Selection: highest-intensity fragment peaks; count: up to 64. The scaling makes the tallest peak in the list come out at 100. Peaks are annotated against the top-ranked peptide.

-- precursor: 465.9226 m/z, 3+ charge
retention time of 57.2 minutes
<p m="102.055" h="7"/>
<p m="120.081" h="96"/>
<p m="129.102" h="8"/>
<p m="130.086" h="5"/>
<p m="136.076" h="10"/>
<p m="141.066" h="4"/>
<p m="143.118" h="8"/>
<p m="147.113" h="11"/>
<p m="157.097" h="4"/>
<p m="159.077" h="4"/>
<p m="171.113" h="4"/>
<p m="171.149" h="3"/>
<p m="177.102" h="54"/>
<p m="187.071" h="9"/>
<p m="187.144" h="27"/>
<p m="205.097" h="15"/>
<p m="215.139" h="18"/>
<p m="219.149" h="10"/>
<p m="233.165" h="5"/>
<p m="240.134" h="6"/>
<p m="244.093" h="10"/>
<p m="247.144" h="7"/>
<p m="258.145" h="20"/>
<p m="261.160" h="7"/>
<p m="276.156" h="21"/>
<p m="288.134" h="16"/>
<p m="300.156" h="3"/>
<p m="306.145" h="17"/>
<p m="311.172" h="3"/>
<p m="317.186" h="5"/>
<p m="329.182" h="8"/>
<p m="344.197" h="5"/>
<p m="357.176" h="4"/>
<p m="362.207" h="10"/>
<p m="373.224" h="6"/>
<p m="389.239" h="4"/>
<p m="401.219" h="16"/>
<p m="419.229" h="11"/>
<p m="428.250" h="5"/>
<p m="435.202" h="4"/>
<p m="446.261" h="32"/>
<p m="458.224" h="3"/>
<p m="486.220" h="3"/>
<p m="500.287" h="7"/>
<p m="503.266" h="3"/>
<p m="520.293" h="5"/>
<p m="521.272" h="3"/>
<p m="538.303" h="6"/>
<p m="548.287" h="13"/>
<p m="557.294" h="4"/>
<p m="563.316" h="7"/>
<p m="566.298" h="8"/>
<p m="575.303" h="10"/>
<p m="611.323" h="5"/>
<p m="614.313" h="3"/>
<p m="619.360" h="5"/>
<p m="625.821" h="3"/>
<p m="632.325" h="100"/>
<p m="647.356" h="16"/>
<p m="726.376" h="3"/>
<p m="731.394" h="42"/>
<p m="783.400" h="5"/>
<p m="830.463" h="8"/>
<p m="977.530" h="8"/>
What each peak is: 102.06 -> imm. E, 120.08 -> imm. F, 129.10 -> y1-H2O, 130.09 -> y1-NH3, 143.12 -> int GI-CO, 147.11 -> y1, 157.10 -> int VG, 159.08 -> int GE-CO, 171.11 -> int GI, 177.10 -> a2, 187.07 -> int GE, 187.14 -> int TL-CO, 205.10 -> b2, 215.14 -> int TL, 219.15 -> int FV-CO, 233.17 -> int LF-CO, 244.09 -> int GEG, 247.14 -> int FV, 258.15 -> y2-H2O, 261.16 -> int LF, 276.16 -> y2, 288.13 -> b3-H2O, 300.16 -> int EGI, 306.15 -> b3, 344.20 -> int FTL-H2O, 357.18 -> int GEGI, 362.21 -> int FTL, 389.24 -> y3, 401.22 -> b4-H2O, 419.23 -> b4, 428.25 -> y4-H2O, 446.26 -> y4, 538.30 -> a5, 548.29 -> b5-H2O, 557.29 -> y5-H2O, 566.30 -> b5, 575.30 -> y5, 614.31 -> y6-H2O, 632.33 -> y6, 647.36 -> b6-H2O, 731.39 -> y7, 830.46 -> y8, 977.53 -> y9
Proposed peptide: GFTLFVVGEGIEK
Estimated confidence: 99%
Alternatives: n/a
Molecular formula: C66H102N14O19; Monoisotopic mass: 1394.7446 Da; Precursor error: +1.0 ppm; Bonds covered: 11 of 12; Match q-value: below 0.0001; Protein match: Elongation factor Ts (tsf, Q0KA17); Residues: 261-273; Organism: Cupriavidus necator; Precursor neutral mass: 1394.746 Da

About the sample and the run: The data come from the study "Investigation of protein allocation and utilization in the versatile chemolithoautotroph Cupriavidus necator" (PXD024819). This sample is of Cupriavidus necator H16 origin. Recorded for this sample: strain: H16 (DSM 428); genome: GCA_000009285.2; material: whole cells; setting: chemostat steady state; medium: minimal medium, ammonium limitation (fructose carbon source); dilution rate: 0.25 per hour. The enzyme used for digestion was trypsin. For these measurements the instrument was Q Exactive HF and fragmentation was done by HCD.